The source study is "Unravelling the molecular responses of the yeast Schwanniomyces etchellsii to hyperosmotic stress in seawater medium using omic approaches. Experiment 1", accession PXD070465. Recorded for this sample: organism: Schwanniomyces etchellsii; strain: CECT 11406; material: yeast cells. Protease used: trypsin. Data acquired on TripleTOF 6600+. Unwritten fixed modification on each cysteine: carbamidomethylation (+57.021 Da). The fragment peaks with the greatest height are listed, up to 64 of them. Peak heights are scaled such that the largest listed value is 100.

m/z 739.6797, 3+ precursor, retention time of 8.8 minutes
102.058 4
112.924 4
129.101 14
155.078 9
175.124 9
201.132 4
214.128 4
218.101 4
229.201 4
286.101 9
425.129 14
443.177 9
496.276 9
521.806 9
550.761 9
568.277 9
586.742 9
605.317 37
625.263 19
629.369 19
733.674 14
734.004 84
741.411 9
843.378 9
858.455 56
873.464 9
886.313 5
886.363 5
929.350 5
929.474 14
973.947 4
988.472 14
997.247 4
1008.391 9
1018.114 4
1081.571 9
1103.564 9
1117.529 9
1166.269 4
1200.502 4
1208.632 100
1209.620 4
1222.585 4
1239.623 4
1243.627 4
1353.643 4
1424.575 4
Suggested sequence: QAAKDAEEKEEDDEAAQIAR
ID confidence: probable
Modifications: none; Monoisotopic mass: 2216.0193 Da; Mass error: -0.9 ppm; Intensity explained: 26%; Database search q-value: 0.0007
Fragment ions:
  629.369 y6
  988.472 y9
  973.947 y17²⁺
  843.378 b8
  550.761 b10²⁺
  568.277 b6-NH3
  733.674 prec-H2O³⁺
  734.004 prec-NH3³⁺